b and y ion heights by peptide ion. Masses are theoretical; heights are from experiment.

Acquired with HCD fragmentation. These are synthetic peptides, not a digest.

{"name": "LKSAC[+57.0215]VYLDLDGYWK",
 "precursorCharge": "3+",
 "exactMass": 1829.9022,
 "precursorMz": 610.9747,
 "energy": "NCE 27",
 "mzs": [896.415, 659.354, 668.304, 822.418, 1009.499, 781.388, 553.277, 1050.529, 560.286, 333.192, 1172.562, 525.768, 330.181, 411.713, 935.502, 242.186, 147.113, 496.255, 505.253, 391.198, 280.647, 586.785, 400.255, 468.255, 639.824, 716.334, 448.711],
 "intensities": [100, 61, 55, 51, 47, 36, 32, 20, 16, 14, 11, 7, 7, 7, 6, 6, 5, 5, 5, 4, 3, 3, 2, 1, 1, 1, 1],
 "ion": ["y(7)", "b(6)", "y(5)", "b(7)", "y(8)", "y(6)", "y(4)", "b(9)", "b(5)", "y(2)", "y(9)", "b(9)^2+", "b(6)^2+", "b(7)^2+", "b(8)", "b(2)", "y(1)", "y(3)", "y(8)^2+", "y(6)^2+", "b(5)^2+", "y(9)^2+", "b(4)", "b(8)^2+", "b(11)^2+", "y(11)^2+", "y(7)^2+"]}

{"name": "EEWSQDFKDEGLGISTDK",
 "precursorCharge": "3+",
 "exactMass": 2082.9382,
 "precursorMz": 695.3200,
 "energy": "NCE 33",
 "mzs": [620.325, 450.219, 820.394, 1034.500, 790.430, 262.140, 913.434, 259.092, 363.187, 147.113, 655.335, 581.801, 712.849, 919.473, 563.304, 1162.595, 733.409, 1309.663, 776.878, 1424.690, 445.172, 977.955, 532.204, 367.208],
 "intensities": [100, 81, 55, 52, 41, 28, 26, 25, 24, 23, 23, 22, 20, 19, 18, 15, 14, 10, 9, 7, 4, 3, 2, 1],
 "ion": ["y(6)", "y(4)", "y(15)^2+", "y(10)", "y(8)", "y(2)", "y(16)^2+", "b(2)", "y(3)", "y(1)", "y(12)^2+", "y(11)^2+", "y(13)^2+", "y(9)", "y(5)", "y(11)", "y(7)", "y(12)", "y(14)^2+", "y(13)", "b(3)", "y(17)^2+", "b(4)", "y(7)^2+"]}

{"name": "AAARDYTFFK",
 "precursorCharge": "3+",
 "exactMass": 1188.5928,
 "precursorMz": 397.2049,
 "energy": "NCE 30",
 "mzs": [147.113, 559.785, 294.181, 524.267, 143.081, 441.250, 485.247, 648.310, 542.297, 221.128, 820.388, 488.748],
 "intensities": [100, 79, 76, 75, 32, 19, 11, 9, 8, 6, 4, 3],
 "ion": ["y(1)", "y(9)^2+", "y(2)", "y(8)^2+", "b(2)", "y(3)", "b(5)", "b(6)", "y(4)", "y(3)^2+", "y(6)", "y(7)^2+"]}

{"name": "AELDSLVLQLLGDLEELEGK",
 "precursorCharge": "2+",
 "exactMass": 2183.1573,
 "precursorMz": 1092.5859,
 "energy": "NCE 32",
 "mzs": [989.479, 1102.563, 629.314, 204.134, 1215.647, 728.383, 1456.789, 817.430, 201.087, 333.177, 704.346, 446.261, 932.457, 314.171, 575.304, 1082.609, 429.198, 1343.705, 516.230, 969.525, 841.467],
 "intensities": [100, 58, 47, 43, 42, 40, 39, 28, 28, 27, 27, 26, 23, 21, 20, 18, 18, 18, 16, 11, 10],
 "ion": ["y(9)", "y(10)", "b(6)", "y(2)", "y(11)", "b(7)", "y(13)", "y(7)", "b(2)", "y(3)", "y(6)", "y(4)", "y(8)", "b(3)", "y(5)", "b(10)", "b(4)", "y(12)", "b(5)", "b(9)", "b(8)"]}

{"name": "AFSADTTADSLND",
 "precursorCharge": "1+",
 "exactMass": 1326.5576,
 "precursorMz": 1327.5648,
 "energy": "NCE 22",
 "mzs": [880.368, 1080.484, 967.400, 1194.527, 765.341, 735.316, 694.304, 634.268, 836.363, 1109.459, 593.257, 951.390, 1022.427, 492.209, 563.231, 448.204, 248.088, 361.172],
 "intensities": [100, 86, 69, 66, 53, 35, 35, 26, 24, 23, 19, 17, 12, 8, 7, 4, 3, 3],
 "ion": ["b(9)", "b(11)", "b(10)", "b(12)", "b(8)", "y(7)", "b(7)", "y(6)", "y(8)", "y(11)", "b(6)", "y(9)", "y(10)", "b(5)", "y(5)", "y(4)", "y(2)", "y(3)"]}